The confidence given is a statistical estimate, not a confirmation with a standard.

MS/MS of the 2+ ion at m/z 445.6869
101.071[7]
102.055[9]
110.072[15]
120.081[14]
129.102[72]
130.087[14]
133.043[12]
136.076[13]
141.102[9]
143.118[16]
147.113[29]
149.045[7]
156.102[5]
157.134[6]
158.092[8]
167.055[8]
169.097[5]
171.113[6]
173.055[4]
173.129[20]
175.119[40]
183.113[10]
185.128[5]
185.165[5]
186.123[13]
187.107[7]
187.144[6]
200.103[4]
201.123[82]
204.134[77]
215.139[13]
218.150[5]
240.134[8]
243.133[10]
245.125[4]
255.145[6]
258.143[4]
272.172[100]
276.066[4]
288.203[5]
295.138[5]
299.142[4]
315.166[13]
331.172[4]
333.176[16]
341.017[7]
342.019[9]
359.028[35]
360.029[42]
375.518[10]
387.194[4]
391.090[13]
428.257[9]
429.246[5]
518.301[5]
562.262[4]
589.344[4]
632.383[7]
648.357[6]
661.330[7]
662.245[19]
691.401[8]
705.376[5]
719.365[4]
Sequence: DIC[+57.0215]DDPR 95%
Modifications: carbamidomethylation on C3
Formula: C34H55N11O15S
Theoretical neutral mass: 889.3600 Da
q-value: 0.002
Measured neutral mass: 889.359 Da
Order taken from the database: D1-I2, C3-D4
Ion assignments: 133.04 -> imm. C(cam), 158.09 -> y(1)-NH3, 175.12 -> y(1), 201.12 -> a(2), 255.15 -> y(2)-NH3, 272.17 -> y(2), 387.19 -> y(3), 391.09 -> C[+57.0215]DD internal, 662.25 -> y(5)

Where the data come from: Material from Mus musculus was analysed. Sample conditions: genotype: wild type; material: lung; extract: integral membrane fraction (carbonate-extracted); time: adult. Enzymatic digestion was performed using trypsin.